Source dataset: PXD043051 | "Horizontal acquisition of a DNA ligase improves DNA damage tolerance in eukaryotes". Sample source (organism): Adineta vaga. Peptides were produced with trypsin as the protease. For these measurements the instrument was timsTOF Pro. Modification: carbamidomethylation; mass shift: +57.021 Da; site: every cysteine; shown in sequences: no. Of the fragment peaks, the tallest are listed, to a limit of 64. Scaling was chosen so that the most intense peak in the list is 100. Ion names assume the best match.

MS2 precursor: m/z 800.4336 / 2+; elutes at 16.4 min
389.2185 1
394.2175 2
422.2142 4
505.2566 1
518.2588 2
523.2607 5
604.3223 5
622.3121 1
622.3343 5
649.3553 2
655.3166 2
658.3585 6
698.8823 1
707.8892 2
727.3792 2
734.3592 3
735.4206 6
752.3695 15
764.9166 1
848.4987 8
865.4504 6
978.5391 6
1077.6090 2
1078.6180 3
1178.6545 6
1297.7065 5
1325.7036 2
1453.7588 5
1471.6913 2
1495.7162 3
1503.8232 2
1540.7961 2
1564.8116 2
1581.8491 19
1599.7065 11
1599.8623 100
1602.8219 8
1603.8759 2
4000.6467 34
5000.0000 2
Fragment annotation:
mz,ion
1599.8623,p
752.3695,y(6)
848.4987,b(8)
978.5391,y(8)
735.4206,b(7)
865.4504,y(7)
658.3585,y(11)++
1178.6545,y(10)
622.3343,b(6)
1297.7065,y(11)-H2O
604.3223,b(6)-H2O
1453.7588,b(13)
523.2607,b(5)
422.2142,b(4)
734.3592,y(6)-H2O
727.3792,b(13)++
394.2175,a(4)
707.8892,y(12)++
1077.6090,y(9)
655.3166,y(5)
649.3553,y(11)-H2O++
518.2588,y(4)
1325.7036,b(12)
764.9166,y(13)++
698.8823,y(12)-H2O++
389.2185,y(3)
505.2566,b(5)-H2O
Top hit: ANVHTVILPHENQK (secure, 99%)
PTMs: none
Share of listed intensity explained: 69%
Observed mass: 1598.853 Da
Stretches of unproven order: none